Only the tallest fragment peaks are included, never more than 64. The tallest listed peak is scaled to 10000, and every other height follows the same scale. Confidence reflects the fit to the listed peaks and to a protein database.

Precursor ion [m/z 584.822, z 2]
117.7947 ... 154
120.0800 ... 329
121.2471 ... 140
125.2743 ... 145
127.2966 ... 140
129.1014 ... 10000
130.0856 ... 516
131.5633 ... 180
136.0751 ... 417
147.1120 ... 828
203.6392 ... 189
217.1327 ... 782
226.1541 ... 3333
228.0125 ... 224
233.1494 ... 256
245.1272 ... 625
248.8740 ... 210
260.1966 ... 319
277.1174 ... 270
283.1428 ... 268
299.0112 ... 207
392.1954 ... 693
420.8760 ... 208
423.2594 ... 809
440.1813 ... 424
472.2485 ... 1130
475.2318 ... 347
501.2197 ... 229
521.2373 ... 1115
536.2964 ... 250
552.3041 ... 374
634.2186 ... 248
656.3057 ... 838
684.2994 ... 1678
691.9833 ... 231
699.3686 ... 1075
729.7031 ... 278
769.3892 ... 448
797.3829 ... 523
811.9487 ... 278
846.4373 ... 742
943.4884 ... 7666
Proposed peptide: PKPFFEYLK [0.99]
Mods: none; Formula: C60H85N11O13; Calculated mass: 1167.6328 Da; Cleavages seen: 8 of 8; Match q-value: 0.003; Protein match: Tetraacyldisaccharide 4'-kinase (lpxK, A5FNE6); Neutral mass: 1167.629 Da
Annotation: 129.1014 = y1-H2O, 943.4884 = y7, 226.1541 = b2, 684.2994 = internal PFFEY, 472.2485 = y7(2+), 521.2373 = internal PFFE, 699.3686 = y5, 147.1120 = y1, 423.2594 = y3, 217.1327 = internal PF-CO, 846.4373 = y6, 392.1954 = internal PFF, 245.1272 = internal PF, 797.3829 = internal PFFEYL, 130.0856 = y1-NH3, 440.1813 = internal FEY, 136.0751 = imm(Y), 552.3041 = y4, 120.0800 = imm(F), 260.1966 = y2, 277.1174 = internal FE, 536.2964 = y8(2+)

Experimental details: The sample was taken from Flavobacterium johnsoniae UW101. The sample: strain: UW101; extract: SDS-PAGE gel bands, trypsin digest. The digesting enzyme was trypsin. Spectra were acquired on Orbitrap Fusion Lumos.